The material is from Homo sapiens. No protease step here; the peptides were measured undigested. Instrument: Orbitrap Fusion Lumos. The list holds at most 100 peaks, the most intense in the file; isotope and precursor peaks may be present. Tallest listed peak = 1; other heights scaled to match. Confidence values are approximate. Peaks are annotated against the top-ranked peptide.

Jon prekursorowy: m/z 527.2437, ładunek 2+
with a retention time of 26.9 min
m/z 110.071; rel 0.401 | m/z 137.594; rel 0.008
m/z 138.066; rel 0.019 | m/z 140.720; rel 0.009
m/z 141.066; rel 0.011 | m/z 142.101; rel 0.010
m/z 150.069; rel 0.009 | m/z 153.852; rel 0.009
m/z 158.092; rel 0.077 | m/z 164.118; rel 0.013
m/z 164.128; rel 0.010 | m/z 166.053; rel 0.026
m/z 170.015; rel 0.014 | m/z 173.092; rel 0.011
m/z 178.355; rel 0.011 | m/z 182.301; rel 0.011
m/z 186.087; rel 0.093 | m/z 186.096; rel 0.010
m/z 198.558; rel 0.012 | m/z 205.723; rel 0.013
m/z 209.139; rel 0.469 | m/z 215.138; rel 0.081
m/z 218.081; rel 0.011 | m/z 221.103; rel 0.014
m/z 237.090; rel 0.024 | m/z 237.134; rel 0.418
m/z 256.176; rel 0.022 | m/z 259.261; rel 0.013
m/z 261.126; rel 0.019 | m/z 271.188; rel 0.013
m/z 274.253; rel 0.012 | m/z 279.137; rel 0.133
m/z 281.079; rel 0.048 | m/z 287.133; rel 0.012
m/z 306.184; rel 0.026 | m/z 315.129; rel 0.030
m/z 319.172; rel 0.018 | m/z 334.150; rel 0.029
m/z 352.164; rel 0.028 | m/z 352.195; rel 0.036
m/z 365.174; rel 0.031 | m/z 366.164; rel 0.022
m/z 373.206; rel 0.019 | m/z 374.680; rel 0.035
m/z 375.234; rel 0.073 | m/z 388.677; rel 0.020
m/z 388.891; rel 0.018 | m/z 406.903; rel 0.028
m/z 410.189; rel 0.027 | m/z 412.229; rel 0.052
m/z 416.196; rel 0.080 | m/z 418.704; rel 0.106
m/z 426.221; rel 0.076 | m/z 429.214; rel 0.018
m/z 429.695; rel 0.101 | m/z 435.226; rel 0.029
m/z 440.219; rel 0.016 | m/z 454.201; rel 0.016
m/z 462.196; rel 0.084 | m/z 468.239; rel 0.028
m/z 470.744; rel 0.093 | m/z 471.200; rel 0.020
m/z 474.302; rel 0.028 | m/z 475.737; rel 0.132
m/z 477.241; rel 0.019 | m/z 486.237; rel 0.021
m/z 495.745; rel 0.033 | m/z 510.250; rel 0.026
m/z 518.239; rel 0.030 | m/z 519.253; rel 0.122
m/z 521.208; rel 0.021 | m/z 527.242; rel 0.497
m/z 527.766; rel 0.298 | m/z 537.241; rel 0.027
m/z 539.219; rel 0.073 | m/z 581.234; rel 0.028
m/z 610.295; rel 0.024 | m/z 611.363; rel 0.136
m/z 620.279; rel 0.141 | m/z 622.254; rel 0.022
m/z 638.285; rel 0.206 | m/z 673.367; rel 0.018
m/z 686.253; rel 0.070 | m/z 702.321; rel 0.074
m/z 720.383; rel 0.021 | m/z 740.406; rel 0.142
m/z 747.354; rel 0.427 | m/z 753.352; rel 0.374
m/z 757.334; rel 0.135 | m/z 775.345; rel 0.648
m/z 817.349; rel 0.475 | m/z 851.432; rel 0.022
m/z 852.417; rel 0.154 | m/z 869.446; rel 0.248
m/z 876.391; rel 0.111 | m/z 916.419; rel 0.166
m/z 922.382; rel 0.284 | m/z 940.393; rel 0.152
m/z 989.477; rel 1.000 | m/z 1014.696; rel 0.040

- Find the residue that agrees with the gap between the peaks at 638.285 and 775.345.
  The peaks are 137.060 apart, matching histidine (H) with residue mass 137.059.

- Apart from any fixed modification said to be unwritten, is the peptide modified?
  Yes, the peptide has oxidation on M8.

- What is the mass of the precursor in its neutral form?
  1052.473 Da, obtained as 2 × (m/z − 1.00728).

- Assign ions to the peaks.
  110.071  imm. H
158.092  internal-GQ-CO
186.087  internal-GQ
209.139  a2
215.138  y2-CH4SO
237.134  b2
261.126  y2-H2O
279.137  y2
287.133  internal-GQT
334.150  b3-H2O
352.164  b3
352.195  y3-CH4SO
416.196  y3
518.239  parent-H2O++
527.242  parent++
537.241  b5
610.295  a6
620.279  b6-H2O
638.285  b6
702.321  y6
747.354  a7
753.352  y7-CH4SO
757.334  b7-H2O
775.345  b7
817.349  y7
852.417  y8-CH4SO
916.419  y8
922.382  b8

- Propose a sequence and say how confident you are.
  HVDGQTHM[Oxidation]L (confidence 0.99)

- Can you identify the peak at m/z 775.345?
  The m/z 775.345 peak is b7, meaning the first 7 residues (HVDGQTH), charge 1+.

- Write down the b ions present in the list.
  b2, b3, b5, b6, b7 and b8.